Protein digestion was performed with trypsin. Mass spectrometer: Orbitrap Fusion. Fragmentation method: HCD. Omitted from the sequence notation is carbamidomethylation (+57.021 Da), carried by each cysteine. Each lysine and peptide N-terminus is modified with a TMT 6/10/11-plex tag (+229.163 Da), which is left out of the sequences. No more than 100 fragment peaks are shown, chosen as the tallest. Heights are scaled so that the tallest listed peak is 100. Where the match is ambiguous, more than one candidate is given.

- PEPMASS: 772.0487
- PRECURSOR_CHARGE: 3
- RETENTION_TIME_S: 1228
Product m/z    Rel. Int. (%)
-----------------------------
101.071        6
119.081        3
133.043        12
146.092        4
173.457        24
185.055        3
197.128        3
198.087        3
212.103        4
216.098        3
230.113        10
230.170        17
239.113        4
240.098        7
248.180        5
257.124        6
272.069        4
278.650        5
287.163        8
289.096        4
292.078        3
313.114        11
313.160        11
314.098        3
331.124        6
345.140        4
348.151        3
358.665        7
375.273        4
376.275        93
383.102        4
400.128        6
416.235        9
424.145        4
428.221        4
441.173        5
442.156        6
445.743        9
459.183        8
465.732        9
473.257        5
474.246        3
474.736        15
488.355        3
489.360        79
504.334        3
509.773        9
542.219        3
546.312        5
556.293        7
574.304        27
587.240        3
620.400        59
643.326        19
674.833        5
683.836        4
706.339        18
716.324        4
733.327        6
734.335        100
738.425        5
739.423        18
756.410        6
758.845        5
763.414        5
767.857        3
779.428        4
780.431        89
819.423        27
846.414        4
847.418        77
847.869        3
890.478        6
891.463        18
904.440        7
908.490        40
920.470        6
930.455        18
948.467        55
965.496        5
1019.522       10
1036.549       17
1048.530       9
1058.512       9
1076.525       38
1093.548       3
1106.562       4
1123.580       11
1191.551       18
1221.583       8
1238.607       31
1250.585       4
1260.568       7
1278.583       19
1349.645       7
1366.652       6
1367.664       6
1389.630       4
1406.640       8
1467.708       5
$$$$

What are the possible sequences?
* GEGTCITQN[Deamidated]SQQCMLK, probability 99%

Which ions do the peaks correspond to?
- y1 +K, 376.28
- y2 +L, 489.36
- y3 +M, 620.40
- y4 +C, 780.43
- y5 +Q, 908.49
- y6 +Q, 1036.55
- y7 +S, 1123.58
- y8 +N[Deamidated], 1238.61
- y9(2+) +Q, 683.84
- y10 +T, 1467.71
- b2 +GE, 416.24
- b3 +G, 473.26
- b4 +T, 574.30
- b5 +C, 734.34
- b6 +I, 847.42
- b7 +T, 948.47
- b8 +Q, 1076.53
- b9 +N[Deamidated], 1191.55
- b10 +S, 1278.58
- b11 +Q, 1406.64
- y5-NH3, 891.46
- y6-NH3, 1019.52
- y7-NH3, 1106.56
- y8-NH3, 1221.58
- y9-NH3, 1349.65
- y9-H2O(2+), 674.83
- b4-H2O, 556.29
- b5-H2O, 716.32
- b7-H2O, 930.46
- b8-H2O, 1058.51
- b10-H2O, 1260.57
- a4, 546.31
- a5, 706.34
- a6, 819.42
- a7, 920.47
- a8, 1048.53
- a10, 1250.59
- int. SQ-H2O, 198.09
- int. TQ-H2O, 212.10
- int. SQ, 216.10
- int. TQ, 230.11
- int. QQ, 257.12
- int. QC, 289.10
- int. CM, 292.08
- int. QN[Deamidated]S-H2O, 313.11
- int. QN[Deamidated]S, 331.12
- int. TQN[Deamidated], 345.14
- int. QN[Deamidated]SQ, 459.18
- imm(Q), 101.07
- imm(C(cam)), 133.04
- whole tag, 230.17

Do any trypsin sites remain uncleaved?
No site was missed.

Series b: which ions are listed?
b2, b3, b4, b5, b6, b7, b8, b9, b10 and b11.

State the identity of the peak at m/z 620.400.
m/z 620.400 = y3; the last 3 residues (MLK), charge 1+.